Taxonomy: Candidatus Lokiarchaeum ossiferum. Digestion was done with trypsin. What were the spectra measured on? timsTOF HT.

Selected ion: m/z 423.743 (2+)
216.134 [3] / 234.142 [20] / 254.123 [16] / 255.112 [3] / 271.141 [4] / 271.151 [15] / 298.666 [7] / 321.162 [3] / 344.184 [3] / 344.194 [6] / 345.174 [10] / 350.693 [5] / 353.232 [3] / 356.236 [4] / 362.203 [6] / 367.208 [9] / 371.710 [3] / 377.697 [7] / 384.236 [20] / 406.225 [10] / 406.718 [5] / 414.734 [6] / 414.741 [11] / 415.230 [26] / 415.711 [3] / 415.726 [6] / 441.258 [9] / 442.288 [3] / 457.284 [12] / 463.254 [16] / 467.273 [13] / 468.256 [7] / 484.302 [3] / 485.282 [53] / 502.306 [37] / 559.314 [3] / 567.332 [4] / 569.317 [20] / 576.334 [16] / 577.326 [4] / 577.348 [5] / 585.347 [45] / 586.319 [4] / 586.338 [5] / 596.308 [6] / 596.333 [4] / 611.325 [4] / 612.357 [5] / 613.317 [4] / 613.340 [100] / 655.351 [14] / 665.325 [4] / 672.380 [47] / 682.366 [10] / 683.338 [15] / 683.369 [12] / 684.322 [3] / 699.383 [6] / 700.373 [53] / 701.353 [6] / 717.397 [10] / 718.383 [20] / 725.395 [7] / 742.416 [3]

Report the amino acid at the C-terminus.
Lysine, i.e. K.

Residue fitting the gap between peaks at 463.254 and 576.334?
That is a gap of 113.080, so it matches leucine or isoleucine (L/I) (residue mass 113.084).

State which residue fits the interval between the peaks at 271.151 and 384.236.
The gap comes to 113.085. The residue that fits is leucine or isoleucine (L/I), residue mass 113.084.

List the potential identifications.
RNLTTNK
Match confidence: strong, 95%

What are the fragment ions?
- 234.142: b4-H2O^2+
- 254.123: b2-NH3
- 271.151: b2
- 344.194: y3-H2O
- 345.174: y3-NH3
- 350.693: b6^2+
- 356.236: a3
- 362.203: y3
- 367.208: b3-NH3
- 384.236: b3
- 414.741: parent-H2O^2+
- 415.230: parent-NH3^2+
- 457.284: a4
- 463.254: y4
- 467.273: b4-H2O
- 468.256: b4-NH3
- 485.282: b4
- 576.334: y5
- 672.380: a6
- 682.366: b6-H2O
- 700.373: b6

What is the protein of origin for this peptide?
Serine/threonine-protein kinase PknD (NEF87_001219, A0ABY6HN43), residues 214 to 220.

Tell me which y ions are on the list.
y3, y4 and y5.

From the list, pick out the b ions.
b2, b3, b4 and b6.